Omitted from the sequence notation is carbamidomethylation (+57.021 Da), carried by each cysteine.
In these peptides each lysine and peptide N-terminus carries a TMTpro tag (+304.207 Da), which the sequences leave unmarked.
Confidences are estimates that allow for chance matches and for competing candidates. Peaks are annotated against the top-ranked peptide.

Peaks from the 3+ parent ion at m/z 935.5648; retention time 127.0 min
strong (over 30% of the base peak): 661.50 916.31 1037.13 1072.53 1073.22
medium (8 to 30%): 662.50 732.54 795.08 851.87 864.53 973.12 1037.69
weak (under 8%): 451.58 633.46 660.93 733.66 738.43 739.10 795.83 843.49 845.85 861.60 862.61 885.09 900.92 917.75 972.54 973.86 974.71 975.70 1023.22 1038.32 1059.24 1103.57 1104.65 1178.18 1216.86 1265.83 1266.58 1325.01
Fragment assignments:
* 661.50 = y3
* 732.54 = y4
* 861.60 = y5
* 974.71 = y6
* 1103.57 = y7
* 1216.86 = y8
* 1265.83 = b8
* 633.46 = b8(2+)
* 738.43 = b10(2+)
* 795.08 = b11(2+)
* 851.87 = b12(2+)
* 916.31 = b13(2+)
* 972.54 = b14(2+)
* 1037.13 = b15(2+)
* 1072.53 = b16(2+)
* 843.49 = y5-18
* 662.50 = y3 isotope
* 733.66 = y4 isotope
* 862.61 = y5 isotope
* 1104.65 = y7 isotope
Top hit: SREIFLSQPILLELEAPLK
Conf.: very strong, 99%
PTMs: only the fixed ones
Elemental formula: C118[13C]14H220N26[15N]4O35
Mass error: +0.6 ppm
Explained intensity: 59%
Backbone bonds with an ion: 8 of 18
Neutral mass: 2803.673 Da
Order not fixed by the main ion series: S1-Q8, P9-I10, P17-K19

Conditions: Taxon: Mus musculus. Conditions of this sample: material: retina; mixed conditions: nine mouse strains at 4, 12 and 18 months, both sexes, plus pooled carrier channel. Proteins were digested with trypsin. Setup: Orbitrap Eclipse, CID. Fragment masses are of low resolution, good to about 0.5 m/z.